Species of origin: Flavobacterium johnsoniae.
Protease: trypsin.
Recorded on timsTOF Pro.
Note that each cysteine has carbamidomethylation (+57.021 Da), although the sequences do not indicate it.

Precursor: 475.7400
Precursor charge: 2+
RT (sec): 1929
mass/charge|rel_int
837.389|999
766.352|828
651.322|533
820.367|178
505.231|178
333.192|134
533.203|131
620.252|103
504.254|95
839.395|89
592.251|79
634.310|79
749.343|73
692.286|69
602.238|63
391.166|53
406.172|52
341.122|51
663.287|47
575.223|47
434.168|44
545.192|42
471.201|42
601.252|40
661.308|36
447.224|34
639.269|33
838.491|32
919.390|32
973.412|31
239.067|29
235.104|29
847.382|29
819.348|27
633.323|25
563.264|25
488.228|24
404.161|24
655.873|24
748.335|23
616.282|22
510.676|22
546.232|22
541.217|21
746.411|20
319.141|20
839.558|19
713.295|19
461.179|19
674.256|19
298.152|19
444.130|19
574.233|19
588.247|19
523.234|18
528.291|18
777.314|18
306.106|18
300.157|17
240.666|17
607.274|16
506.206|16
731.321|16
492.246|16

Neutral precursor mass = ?
949.465 Da, obtained as 2 × (m/z − 1.00728).

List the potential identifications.
IADFGNWK (near certain)

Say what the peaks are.
333.192 = y2+, 651.322 = y5+, 766.352 = y6+, 837.389 = y7+, 300.157 = b3+, 447.224 = b4+, 748.335 = y6-H2O+, 820.367 = y7-NH3+, 319.141 = FGN internal, 434.168 = DFGN internal

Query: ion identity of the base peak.
The identity of the m/z 837.389 peak is y7+: the last 7 residues (ADFGNWK), charge 1+.

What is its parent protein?
SCO family protein (BKM63_09305, A0A1J7CJT8), residues 38 to 45; it is shared, with other genes numbering 1.